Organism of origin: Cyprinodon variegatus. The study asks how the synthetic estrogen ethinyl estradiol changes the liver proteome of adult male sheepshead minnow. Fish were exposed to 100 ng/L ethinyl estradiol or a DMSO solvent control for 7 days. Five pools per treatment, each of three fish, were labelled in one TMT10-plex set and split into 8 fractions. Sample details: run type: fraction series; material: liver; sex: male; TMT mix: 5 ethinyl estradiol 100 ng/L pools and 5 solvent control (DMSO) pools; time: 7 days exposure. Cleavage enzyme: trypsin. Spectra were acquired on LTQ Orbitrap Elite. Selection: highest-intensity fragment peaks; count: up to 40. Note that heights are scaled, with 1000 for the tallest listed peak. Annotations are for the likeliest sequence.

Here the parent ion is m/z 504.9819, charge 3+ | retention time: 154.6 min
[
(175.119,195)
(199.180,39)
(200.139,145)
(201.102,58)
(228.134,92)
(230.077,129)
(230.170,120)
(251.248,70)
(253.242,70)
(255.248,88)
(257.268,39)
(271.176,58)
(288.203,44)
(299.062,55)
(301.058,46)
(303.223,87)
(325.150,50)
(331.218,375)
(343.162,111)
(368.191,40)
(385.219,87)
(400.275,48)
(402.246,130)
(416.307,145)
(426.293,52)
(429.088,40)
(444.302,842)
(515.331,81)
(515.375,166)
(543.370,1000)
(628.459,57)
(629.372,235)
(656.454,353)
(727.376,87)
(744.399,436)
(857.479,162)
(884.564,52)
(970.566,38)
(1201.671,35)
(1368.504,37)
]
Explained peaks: 175.119: y1 +R; 288.203: y2 +I; 402.246: y3 +N; 515.331: y4 +L; 629.372: y5 +N; 744.399: y6 +D; 857.479: y7 +L; 970.566: y8 +L; 331.218: b1 +(+229.16)-T; 444.302: b2 +L; 543.370: b3 +V; 656.454: b4 +L; 884.564: b6 +LD; 271.176: y2-NH3; 385.219: y3-NH3; 727.376: y6-NH3; 426.293: b2-H2O; 303.223: a1; 416.307: a2; 515.375: a3; 628.459: a4; 200.139: int(NL-CO); 228.134: int(NL); 230.077: int(DN); 343.162: int(LDN); 230.170: whole tag
Ranked matches:
* (+229.16)-TLVLLDNLNIR (prob. 99%)
Mods: a TMT 6/10/11-plex tag on the N-terminus | Elemental formula: C65[13C]4H122N17[15N]O19 | Share of listed intensity explained: 88% | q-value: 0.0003 | From protein: Dolichyl-diphosphooligosaccharide--protein glycosyltransferase 48 kDa subunit (A0A3Q2FLN6) | Organism: Cyprinodon variegatus | Neutral mass: 1511.924 Da | Order not fixed by the main ion series: none